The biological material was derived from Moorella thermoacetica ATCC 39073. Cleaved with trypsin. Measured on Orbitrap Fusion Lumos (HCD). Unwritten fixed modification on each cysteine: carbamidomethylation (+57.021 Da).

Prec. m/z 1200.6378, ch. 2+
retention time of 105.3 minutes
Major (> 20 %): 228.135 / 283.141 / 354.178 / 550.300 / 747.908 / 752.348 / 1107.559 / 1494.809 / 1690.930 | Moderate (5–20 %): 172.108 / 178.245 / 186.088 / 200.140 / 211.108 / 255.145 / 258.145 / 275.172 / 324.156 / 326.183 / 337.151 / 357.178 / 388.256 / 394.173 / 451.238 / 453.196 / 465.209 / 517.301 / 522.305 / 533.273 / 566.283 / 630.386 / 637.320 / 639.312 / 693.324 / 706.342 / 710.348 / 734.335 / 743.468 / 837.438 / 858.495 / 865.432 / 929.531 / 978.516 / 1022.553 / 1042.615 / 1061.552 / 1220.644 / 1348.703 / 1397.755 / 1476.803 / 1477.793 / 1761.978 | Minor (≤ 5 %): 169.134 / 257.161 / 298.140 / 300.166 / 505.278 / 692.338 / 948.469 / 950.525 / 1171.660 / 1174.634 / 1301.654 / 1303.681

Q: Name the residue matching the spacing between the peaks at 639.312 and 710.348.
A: Observed 71.036, residue mass 71.037, matched to alanine (A).

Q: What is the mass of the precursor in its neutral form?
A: Computed: 2399.261 Da. Method: (m/z − 1.00728) × 2.

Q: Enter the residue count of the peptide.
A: The peptide is 22 residues long.

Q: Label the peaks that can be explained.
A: [(275.17, "y2 +QK"), (388.26, "y3 +L"), (517.30, "y4 +E"), (630.39, "y5 +L"), (743.47, "y6 +L"), (858.50, "y7 +D"), (929.53, "y8 +A"), (1042.62, "y9 +L"), (1171.66, "y10 +E"), (1397.76, "y12 +PE"), (1494.81, "y13 +P"), (747.91, "y13(2+)"), (1690.93, "y15 +PV"), (1761.98, "y16 +A"), (1022.55, "y19(2+) +PGQ"), (228.14, "b2 +NL"), (357.18, "b3 +E"), (639.31, "b6 +PGQ"), (710.35, "b7 +A"), (257.16, "y2-H2O"), (258.15, "y2-NH3"), (1476.80, "y13-H2O"), (1477.79, "y13-NH3"), (211.11, "b2-NH3"), (692.34, "b7-H2O"), (693.32, "b7-NH3"), (200.14, "a2"), (186.09, "internal GQ"), (283.14, "internal PGQ"), (324.16, "internal PPE"), (354.18, "internal PGQA"), (453.20, "internal PPEE"), (550.30, "internal PGQAPV"), (566.28, "internal PPEEL"), (637.32, "internal PPEELA")]

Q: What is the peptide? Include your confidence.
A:
- NLEPGQAPVPPEELADLLELQK | very strong, 99%

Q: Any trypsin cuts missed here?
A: Missed sites: 0.

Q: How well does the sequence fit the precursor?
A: Error in ppm: +1.1 (calculated m/z 1200.6365).

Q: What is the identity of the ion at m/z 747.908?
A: The m/z 747.908 peak is y13(2+), meaning the last 13 residues (PPEELADLLELQK), charge 2+.